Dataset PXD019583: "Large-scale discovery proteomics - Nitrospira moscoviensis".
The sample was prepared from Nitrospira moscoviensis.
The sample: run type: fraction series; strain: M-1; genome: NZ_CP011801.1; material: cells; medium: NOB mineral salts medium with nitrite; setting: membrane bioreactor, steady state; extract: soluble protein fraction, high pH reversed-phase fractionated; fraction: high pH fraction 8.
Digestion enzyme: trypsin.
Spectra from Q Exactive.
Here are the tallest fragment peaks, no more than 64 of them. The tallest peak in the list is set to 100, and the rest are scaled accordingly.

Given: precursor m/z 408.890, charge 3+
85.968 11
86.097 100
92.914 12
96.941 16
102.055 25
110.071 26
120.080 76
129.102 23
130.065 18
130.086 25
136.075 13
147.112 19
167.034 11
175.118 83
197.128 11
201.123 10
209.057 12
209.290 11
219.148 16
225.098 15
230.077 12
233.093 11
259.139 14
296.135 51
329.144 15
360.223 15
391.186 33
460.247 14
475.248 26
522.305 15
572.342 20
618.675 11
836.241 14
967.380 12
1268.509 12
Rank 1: SHALLEVDGGVK
How sure: 99%
Mods: none | Elemental formula: C53H89N15O18 | Bond coverage: 6 of 11 | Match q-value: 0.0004 | Protein: Ribulose-phosphate 3-epimerase (cbbE, A0A0K2G709) | Taxon: Nitrospira moscoviensis
Peaks accounted for: imm L/I 86.097, b3 296.135, imm H 110.071, y5 475.248, imm E 102.055, y1-NH3 130.086, y1-H2O 129.102, y1 147.112, b5 522.305, y4 360.223, b2 225.098, int. VDGG 329.144, int. DGG 230.077